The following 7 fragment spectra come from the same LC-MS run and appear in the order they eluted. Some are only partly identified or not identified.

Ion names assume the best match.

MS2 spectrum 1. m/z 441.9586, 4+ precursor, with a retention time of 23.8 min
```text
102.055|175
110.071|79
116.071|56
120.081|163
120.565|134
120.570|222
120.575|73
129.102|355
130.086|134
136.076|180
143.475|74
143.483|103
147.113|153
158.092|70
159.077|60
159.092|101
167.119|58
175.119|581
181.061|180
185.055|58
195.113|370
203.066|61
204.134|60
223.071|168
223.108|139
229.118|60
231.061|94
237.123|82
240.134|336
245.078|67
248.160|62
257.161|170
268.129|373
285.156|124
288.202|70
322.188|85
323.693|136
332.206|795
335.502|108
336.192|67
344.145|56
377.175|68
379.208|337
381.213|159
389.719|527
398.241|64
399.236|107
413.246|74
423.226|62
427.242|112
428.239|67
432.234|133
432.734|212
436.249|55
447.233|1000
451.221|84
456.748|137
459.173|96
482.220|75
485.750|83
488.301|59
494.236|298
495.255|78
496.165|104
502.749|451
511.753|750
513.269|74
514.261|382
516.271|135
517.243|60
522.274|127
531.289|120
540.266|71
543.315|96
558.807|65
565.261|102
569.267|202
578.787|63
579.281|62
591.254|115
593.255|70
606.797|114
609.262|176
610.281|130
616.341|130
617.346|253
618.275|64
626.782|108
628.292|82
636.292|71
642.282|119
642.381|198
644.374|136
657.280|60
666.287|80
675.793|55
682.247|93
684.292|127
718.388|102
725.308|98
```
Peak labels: y1 +R 175.12, y2 +F 322.19, y3 +G 379.21, y4 +D 494.24, y5 +D 609.26, b6^2 399.24, b7^2 +D 456.75, b8^2 +D 514.26, b9^2 +E 578.79, b10^2 +D 636.29, y1-NH3 158.09, y5-H2O 591.25, imm. E 102.06, imm. F 120.08
First choice: KRQVLD(+57.02)DDEDDGFR (uncertain) or KRQVLDD(+57.02)DEDDGFR (outside chance) or (+57.02)-KRQVLDDDEDDGFR (outside chance) or K(+57.02)RQVLDDDEDDGFR (outside chance)
Too few site-determining ions to place the modification firmly.

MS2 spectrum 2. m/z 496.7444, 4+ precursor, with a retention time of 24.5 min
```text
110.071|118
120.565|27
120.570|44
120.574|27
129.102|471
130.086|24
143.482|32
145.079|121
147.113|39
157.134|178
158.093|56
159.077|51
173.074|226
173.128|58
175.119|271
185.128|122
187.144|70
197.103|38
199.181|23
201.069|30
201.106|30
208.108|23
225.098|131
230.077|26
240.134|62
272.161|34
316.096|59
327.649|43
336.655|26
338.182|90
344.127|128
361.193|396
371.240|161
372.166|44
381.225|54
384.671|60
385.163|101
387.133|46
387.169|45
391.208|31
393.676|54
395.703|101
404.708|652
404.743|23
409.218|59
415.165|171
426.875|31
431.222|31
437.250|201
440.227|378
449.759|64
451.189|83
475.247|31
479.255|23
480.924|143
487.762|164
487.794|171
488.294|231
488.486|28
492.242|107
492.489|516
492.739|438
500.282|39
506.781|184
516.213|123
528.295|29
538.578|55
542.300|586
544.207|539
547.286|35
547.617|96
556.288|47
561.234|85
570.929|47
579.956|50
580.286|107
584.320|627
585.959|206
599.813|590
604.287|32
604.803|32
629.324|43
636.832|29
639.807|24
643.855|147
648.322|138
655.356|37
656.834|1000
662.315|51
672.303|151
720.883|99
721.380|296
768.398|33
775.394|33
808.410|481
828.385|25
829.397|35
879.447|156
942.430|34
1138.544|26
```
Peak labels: y1 +R 175.12, y3 +PV 371.24, y4 +E 500.28, y5 +E 629.32, y7^2 +IR 449.76, y8^2 +N 506.78, y9^2 +A 542.30, y10^2 +D 599.81, y11^2 +N 656.83, y12^2 +K 720.88, y12^3 480.92, y14^3 +AE 547.62, y15^3 +D(-18.01) 579.96, b3 +M(+15.99)VD(-18.01) 344.13, b4 +A 415.17, b5 +E 544.21, b6 +K 672.30, b6^2 336.66, b7^2 +N 393.68, b8^2 +D 451.19, b14^3 538.58, b15^3 +P 570.93, y1-NH3 158.09, y6-NH3 768.40, y11-NH3^2 648.32, b6-H2O^2 327.65, b7-H2O^2 384.67, b7-NH3^2 385.16, a4 387.17, a5 516.21, prec-H2O^4 492.24, prec-NH3^4 492.49, ND internal 230.08, prec-NH3^4 isotope 492.74
First choice: M(+15.99)VD(-18.01)AEKNDANIREEPVR (favoured) or M(+15.99)VDAE(-18.01)KNDANIREEPVR (outside chance)
Too few site-determining ions to place the modification firmly.

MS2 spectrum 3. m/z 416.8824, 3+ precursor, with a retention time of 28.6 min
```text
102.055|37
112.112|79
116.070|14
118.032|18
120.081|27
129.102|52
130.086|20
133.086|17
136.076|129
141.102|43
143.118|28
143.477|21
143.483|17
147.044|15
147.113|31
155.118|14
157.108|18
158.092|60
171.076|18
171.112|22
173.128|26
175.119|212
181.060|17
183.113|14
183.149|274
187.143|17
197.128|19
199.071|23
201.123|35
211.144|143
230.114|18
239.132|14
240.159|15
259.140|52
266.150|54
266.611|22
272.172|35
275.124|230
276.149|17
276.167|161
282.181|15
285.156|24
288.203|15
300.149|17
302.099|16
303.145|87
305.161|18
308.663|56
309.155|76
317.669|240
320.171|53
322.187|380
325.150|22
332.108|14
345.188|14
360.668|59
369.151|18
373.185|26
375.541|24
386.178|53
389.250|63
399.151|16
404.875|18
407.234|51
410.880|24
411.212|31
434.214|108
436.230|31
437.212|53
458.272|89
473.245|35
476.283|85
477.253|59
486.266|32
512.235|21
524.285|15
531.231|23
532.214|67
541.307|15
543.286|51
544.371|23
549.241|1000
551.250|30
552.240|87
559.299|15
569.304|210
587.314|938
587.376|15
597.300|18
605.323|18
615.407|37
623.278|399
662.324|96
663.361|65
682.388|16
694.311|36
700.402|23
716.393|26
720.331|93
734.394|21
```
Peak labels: y1 +R 175.12, y2 +T 276.17, y3 +L 389.25, y4 +S 476.28, y5 +E(-18.01) 587.31, y6 +L 700.40, y9^2 +RND 543.29, b2 +YR 320.17, b3 +N 434.21, b4 +D 549.24, b4^2 275.12, b5 +L 662.32, y1-H2O 157.11, y1-NH3 158.09, y2-NH3 259.14, y4-H2O 458.27, y5-H2O 569.30, y5-H2O^2 285.16, y6-H2O 682.39, b2-NH3 303.15, b4-H2O 531.23, b4-NH3 532.21, b4-NH3^2 266.61, prec-H2O^3 410.88, E(-18.01)S-CO internal 171.08, SL-CO internal 173.13, E(-18.01)S-H2O internal 181.06, SL-H2O internal 183.11, E(-18.01)S internal 199.07, SL internal 201.12, RND internal 386.18, imm. Y 136.08, prec-H2O^3 isotope 411.21
First choice: YRNDLE(-18.01)SLTR (favoured) or YRNDLES(-18.01)LTR (outside chance)
Too few site-determining ions to place the modification firmly.

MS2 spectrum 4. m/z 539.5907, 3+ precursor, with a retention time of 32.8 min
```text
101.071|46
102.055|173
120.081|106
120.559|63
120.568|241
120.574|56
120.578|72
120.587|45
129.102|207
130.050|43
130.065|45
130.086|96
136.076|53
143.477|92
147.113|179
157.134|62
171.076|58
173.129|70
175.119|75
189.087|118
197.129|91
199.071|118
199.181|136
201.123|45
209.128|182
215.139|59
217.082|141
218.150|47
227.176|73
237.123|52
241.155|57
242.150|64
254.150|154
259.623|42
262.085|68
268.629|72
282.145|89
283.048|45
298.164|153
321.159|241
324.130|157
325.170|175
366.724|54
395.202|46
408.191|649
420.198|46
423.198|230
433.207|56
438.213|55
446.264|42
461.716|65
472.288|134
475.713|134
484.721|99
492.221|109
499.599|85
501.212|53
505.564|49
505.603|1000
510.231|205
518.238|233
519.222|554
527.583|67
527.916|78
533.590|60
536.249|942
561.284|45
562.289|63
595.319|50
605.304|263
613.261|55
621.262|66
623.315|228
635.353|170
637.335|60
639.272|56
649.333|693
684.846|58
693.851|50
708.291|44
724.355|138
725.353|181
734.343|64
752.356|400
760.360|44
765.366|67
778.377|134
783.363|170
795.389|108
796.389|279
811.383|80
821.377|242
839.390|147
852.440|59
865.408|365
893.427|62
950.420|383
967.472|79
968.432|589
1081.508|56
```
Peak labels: y1 +K 147.11, y2 +C(+71.04) 321.16, y3 +S 408.19, y4 +Q 536.25, y4^2 268.63, y5 +I 649.33, y5^2 325.17, y6 +E 778.38, y7 +S 865.41, y7^2 433.21, b3 +GEH 324.13, b4 +V 423.20, b5 +S 510.23, b6 +I 623.32, b7 +E 752.36, b8 +S 839.39, b8^2 420.20, b9 +E 968.43, b9^2 484.72, b10 +I 1081.51, y1-H2O 129.10, y1-NH3 130.09, y4-H2O 518.24, y4-NH3 519.22, y4-H2O^2 259.62, y6-H2O 760.36, b5-H2O 492.22, b6-H2O 605.30, b7-H2O 734.34, b8-H2O 821.38, b9-H2O 950.42, b9-H2O^2 475.71, a4 395.20, a6 595.32, prec-H2O^3 533.59, SI-CO internal 173.13, ES-CO internal 189.09, ES-H2O internal 199.07, SI internal 201.12, ES internal 217.08, IQ internal 242.15, SC(+71.04) internal 262.09, imm. Q 101.07, imm. E 102.06
First choice: GEHVSIESEIQSC(+71.04)K (favoured)

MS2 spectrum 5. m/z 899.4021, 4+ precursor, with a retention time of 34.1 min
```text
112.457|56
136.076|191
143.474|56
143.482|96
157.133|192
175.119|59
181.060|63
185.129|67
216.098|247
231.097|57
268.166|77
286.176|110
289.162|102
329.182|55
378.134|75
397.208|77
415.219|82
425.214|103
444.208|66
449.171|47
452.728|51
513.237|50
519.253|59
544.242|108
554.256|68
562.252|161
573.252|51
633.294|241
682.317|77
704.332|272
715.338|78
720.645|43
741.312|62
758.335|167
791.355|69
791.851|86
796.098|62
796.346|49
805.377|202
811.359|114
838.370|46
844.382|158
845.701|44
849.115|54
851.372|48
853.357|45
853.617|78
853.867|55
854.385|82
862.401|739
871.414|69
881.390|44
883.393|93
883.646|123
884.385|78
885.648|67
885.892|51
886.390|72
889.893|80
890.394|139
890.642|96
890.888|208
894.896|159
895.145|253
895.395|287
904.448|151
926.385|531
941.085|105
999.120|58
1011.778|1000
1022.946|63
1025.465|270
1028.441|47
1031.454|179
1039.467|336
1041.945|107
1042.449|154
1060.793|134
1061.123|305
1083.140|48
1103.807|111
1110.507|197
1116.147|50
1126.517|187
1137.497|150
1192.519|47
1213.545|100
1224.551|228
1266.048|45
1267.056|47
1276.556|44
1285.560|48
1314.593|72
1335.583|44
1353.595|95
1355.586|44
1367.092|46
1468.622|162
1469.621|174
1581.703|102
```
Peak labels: no ion series assigned
First choice: unassigned

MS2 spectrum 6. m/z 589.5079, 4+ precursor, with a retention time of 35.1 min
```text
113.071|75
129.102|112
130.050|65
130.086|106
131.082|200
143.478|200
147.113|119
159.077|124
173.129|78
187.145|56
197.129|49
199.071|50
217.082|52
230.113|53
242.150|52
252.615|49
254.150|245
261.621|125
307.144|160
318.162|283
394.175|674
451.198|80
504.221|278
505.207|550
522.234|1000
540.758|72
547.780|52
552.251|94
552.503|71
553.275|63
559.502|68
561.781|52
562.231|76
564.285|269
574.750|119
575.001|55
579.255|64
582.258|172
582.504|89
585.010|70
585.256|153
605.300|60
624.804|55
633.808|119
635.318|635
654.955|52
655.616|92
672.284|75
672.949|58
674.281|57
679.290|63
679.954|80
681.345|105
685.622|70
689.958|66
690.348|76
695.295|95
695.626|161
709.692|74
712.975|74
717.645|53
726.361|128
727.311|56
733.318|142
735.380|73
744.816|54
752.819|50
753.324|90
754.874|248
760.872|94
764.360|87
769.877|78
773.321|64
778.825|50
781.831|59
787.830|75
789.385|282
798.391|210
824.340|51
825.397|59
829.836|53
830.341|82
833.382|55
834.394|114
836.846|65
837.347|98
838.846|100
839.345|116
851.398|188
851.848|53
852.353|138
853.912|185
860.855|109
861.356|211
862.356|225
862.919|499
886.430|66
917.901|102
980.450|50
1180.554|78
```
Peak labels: y1 +K 147.11, y2 +C(+57.02) 307.14, y3 +S 394.18, y4 +Q 522.23, y4^2 261.62, y5 +I 635.32, y5^2 318.16, y6 +E 764.36, y7 +S 851.40, y18^3 695.30, b2 +GT 159.08, b9 886.43, b11^2 +HV 561.78, b12^2 +S 605.30, b14^2 +IE(+52.91) 752.82, b16^2 +SE 860.86, y1-H2O 129.10, y1-NH3 130.09, y4-H2O 504.22, y4-NH3 505.21, y4-H2O^2 252.62, y7-H2O 833.38, b3-H2O 254.15, b11-NH3^2 553.28, b15-NH3^2 787.83, b16-H2O^2 851.85, b16-NH3^2 852.35, a2 131.08, prec-H2O^4 585.01, prec-NH3^4 585.26, SE-H2O internal 199.07, SE internal 217.08, IQ internal 242.15, y18^3 isotope 695.63, b14^2 isotope 753.32, b16^2 isotope 861.36
First choice: GTIANDKGEHVSIESEIQSC(+57.02)K with an iron(III) ion in place of three protons (+52.911 Da); the site is not settled (probable)

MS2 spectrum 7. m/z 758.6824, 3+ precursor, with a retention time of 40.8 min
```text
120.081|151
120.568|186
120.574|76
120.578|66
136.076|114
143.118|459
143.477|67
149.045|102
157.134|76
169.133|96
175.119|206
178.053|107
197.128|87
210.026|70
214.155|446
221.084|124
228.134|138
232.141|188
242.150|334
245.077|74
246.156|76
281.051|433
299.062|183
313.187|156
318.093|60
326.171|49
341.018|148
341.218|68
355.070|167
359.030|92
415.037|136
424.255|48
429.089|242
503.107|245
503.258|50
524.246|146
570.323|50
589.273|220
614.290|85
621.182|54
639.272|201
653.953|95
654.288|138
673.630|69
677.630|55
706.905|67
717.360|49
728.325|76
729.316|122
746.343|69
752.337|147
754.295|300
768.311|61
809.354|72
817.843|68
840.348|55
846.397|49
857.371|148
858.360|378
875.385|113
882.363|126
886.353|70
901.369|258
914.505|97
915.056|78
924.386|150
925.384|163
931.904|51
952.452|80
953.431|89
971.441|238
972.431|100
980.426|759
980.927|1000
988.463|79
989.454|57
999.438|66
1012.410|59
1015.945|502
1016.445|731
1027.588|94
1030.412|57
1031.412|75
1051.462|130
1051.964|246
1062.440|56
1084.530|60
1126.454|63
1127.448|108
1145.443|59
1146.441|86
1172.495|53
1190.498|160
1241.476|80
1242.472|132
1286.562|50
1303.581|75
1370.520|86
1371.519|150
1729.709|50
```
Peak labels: no ion series assigned
First choice: unidentified

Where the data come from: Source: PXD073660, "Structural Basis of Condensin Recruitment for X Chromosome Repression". This one is from Caenorhabditis elegans. The sample: treatment: BS3 cross-linking; dose: 0.5 mM BS3; extract: in-gel trypsin digest of cross-linked bands. The proteins had been digested by trypsin. These spectra were measured on Orbitrap Ascend.